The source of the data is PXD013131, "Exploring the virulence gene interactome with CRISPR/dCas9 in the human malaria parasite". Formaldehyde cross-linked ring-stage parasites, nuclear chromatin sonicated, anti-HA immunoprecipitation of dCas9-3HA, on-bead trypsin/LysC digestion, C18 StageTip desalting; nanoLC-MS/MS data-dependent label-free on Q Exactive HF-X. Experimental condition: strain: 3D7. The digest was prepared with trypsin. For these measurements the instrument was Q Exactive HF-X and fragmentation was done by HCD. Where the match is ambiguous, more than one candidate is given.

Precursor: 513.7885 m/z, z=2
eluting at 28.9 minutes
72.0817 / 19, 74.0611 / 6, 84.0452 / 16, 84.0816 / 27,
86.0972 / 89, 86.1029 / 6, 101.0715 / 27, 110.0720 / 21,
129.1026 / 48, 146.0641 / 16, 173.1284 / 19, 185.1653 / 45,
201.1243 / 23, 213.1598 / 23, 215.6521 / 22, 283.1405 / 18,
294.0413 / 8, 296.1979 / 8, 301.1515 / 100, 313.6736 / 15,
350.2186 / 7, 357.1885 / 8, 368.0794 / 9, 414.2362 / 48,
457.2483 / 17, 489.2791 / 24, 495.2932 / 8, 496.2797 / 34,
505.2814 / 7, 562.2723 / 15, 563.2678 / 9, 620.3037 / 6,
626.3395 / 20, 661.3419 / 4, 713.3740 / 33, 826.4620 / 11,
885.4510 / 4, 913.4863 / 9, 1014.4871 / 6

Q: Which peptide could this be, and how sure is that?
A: LSLSHSLNR, 99%

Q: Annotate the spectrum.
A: y4 (489.2791) | y5 +H (626.3395) | y5++ (313.6736) | y6 +S (713.3740) | y6++ (357.1885) | y7 +L (826.4620) | y8 +S (913.4863) | y8++ (457.2483) | b2 +LS (201.1243) | b3-H2O (296.1979) | a2 (173.1284) | precursor-NH3++ (505.2814) | Imm-L/I (86.0972) | Imm-H (110.0720)

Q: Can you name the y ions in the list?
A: y4, y5, y6, y7 and y8.